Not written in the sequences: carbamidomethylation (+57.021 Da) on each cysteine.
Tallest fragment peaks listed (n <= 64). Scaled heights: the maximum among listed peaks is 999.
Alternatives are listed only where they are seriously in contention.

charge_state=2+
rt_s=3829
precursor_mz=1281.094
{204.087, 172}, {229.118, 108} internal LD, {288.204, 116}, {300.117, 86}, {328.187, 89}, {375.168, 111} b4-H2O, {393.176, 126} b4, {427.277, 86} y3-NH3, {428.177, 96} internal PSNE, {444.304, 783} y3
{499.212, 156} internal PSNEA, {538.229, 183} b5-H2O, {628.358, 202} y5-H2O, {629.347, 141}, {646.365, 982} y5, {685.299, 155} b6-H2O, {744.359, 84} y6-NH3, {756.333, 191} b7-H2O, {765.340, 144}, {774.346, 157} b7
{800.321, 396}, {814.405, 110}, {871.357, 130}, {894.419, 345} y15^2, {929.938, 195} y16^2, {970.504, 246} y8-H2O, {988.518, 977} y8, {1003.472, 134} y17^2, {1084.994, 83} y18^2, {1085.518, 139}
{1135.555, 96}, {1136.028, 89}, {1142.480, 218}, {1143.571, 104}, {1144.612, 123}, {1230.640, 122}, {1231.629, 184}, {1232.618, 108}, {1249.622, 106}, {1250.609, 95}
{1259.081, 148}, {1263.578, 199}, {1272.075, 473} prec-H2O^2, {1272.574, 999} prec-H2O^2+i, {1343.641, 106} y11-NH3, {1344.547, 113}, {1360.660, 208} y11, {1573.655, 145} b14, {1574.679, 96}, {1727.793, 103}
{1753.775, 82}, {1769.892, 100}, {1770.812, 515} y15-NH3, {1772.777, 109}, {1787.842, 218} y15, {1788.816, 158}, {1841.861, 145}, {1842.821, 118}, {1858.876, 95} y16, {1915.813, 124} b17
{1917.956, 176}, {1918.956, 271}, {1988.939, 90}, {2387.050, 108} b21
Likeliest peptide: GSFTYFAPSNEAWDNLDSDIRR
Estimated confidence: fairly high, 90%
PTMs: none | Explained intensity: 64% | Cleavages seen: 9 of 21 | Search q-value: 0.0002 | Source protein: Periostin (POSTN, Q15063) | Residues: 130-151 | Protein's organism: Homo sapiens | Order taken from the database: G1-T4, P8-E11, A12-D14, N15-D17, S18-D19, I20-R21

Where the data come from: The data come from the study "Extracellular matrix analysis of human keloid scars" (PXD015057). Organism of origin: Homo sapiens. Experimental condition: material: dermis (de-epithelialized skin); extract: 0.5 M sodium chloride (loosely bound ECM fraction). The protease here was trypsin. Spectra from Q Exactive.